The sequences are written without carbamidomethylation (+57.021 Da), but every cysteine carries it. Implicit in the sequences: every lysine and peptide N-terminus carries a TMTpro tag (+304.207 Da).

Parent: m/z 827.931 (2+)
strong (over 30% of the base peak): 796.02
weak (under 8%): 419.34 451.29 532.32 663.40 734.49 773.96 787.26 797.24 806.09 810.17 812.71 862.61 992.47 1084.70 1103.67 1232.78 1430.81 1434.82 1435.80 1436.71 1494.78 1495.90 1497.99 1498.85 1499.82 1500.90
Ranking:
1. NLMAQLQETM[Oxidation]R (prob. 0.90)
Molecular formula: C62[13C]7H120N18[15N]2O22S2; Backbone bonds with an ion: 1 of 10; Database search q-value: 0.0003; Protein match: GTPase-activating protein and VPS9 domain-containing protein 1 (GAPVD1, Q14C86); Order not fixed by the main ion series: N1-Q7, E8-R11
Marked peaks:
ion	m/z
b7	1103.67

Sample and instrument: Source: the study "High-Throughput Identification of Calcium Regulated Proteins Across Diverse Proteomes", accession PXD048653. Derived from Homo sapiens. The sample: strain: HEK293T; material: cell lysate, soluble fraction after heating; treatment: thermal gradient 42-62 °C (PISA); fraction: 2. The peptides come from proteins digested with trypsin. Fragment spectra were generated by CID and measured on Orbitrap Eclipse. Low-resolution MS/MS; allow 0.5 m/z on fragment masses.